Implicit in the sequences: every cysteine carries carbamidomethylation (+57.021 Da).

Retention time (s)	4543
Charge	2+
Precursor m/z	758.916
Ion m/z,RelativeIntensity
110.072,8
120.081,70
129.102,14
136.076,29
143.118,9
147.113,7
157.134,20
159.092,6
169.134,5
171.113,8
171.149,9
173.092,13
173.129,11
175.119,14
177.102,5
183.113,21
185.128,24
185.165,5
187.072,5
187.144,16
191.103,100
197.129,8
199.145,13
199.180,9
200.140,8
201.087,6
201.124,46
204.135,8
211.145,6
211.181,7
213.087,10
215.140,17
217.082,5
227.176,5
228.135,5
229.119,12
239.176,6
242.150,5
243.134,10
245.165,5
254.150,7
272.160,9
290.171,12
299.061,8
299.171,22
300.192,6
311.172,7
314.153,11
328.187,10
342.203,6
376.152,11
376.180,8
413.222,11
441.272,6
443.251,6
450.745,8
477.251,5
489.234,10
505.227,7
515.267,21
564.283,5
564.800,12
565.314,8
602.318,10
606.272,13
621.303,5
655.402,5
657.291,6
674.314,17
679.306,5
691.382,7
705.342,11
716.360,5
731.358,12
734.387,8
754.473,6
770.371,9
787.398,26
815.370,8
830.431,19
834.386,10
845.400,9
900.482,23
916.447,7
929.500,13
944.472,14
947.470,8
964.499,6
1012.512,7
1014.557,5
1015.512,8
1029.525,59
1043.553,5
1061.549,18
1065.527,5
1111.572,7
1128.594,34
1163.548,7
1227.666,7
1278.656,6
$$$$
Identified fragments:
- 191.10: y(2) +TA
- 290.17: y(3) +V
- 185.13: b(2) +LA
- 299.17: b(3) +N
- 674.31: b(6) +PDY
- 787.40: b(7) +L
- 900.48: b(8) +I
- 1029.53: b(9) +E
- 1128.59: b(10) +V
- 1227.67: b(11) +V
- 173.09: y(2)-H2O
- 272.16: y(3)-H2O
- 657.29: b(6)-NH3
- 770.37: b(7)-NH3
- 1111.57: b(10)-NH3
- 157.13: a(2)
- 300.19: int. VVT
- 328.19: int. EVV
- 342.20: int. IEV
- 376.15: int. PDY
- 441.27: int. IEVV
- 489.23: int. PDYL
- 602.32: int. PDYLI
- 731.36: int. PDYLIE
- 136.08: imm. Y
ID: LANPDYLIEVVVTA
Assignment confidence: 0.99
Mods: none
Chemical formula: C70H113N15O22
Calculated monoisotopic mass: 1515.8185 Da
Share of listed intensity explained: 40%
Cleavages seen: 9 of 13
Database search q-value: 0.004
Peptide ends: one end was not made by the enzyme

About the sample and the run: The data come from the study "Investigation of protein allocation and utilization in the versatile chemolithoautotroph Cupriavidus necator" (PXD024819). Source species: Cupriavidus necator H16. Sample conditions: strain: H16 (DSM 428); genome: GCA_000009285.2; material: whole cells; setting: chemostat steady state; medium: minimal medium, ammonium limitation (fructose carbon source); dilution rate: 0.20 per hour. The digest was prepared with trypsin. Instrument used: Q Exactive HF. Fragmentation used: HCD.